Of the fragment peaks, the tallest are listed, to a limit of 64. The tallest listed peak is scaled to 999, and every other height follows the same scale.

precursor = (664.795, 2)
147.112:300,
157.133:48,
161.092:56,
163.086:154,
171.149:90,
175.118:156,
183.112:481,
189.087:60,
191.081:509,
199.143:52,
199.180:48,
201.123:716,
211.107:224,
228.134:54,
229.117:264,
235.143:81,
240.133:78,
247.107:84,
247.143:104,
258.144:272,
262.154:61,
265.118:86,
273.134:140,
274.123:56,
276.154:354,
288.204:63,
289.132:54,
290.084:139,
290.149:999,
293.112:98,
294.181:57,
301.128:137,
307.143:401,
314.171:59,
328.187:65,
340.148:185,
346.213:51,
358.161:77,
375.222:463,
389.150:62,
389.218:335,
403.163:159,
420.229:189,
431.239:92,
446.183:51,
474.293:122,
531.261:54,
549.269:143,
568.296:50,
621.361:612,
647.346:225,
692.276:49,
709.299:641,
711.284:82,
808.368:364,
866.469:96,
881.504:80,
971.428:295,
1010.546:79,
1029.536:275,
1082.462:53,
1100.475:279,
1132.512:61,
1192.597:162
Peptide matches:
- EVEYVC[Carbamidomethyl]ELC[Carbamidomethyl]K [0.99]
Modified residues: carbamidomethylation on C6 and carbamidomethylation on C9
Matched intensity: 38%
Bond coverage: 8 of 9
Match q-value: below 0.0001
Taxon: Homo sapiens
Observed mass: 1327.575 Da
Order not fixed by the main ion series: E1-V2
Interpreted peaks: 147.112 y1; 201.123 a2; 211.107 b2-H2O; 229.117 b2; 289.132 y2-H2O; 307.143 y2; 340.148 b3-H2O; 358.161 b3; 389.150 internal VC[Carbamidomethyl]E; 403.163 internal C[Carbamidomethyl]EL; 420.229 y3; 531.261 y4-H2O; 549.269 y4; 692.276 y5-NH3; 709.299 y5; 808.368 y6; 971.428 y7; 1082.462 y8-H2O; 1100.475 y8

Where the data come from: This sample is of Homo sapiens origin. Sample conditions: material: primary meningeal cells; extract: tryptic digest, total proteome. Cleaved with trypsin. These spectra were measured on Q Exactive HF.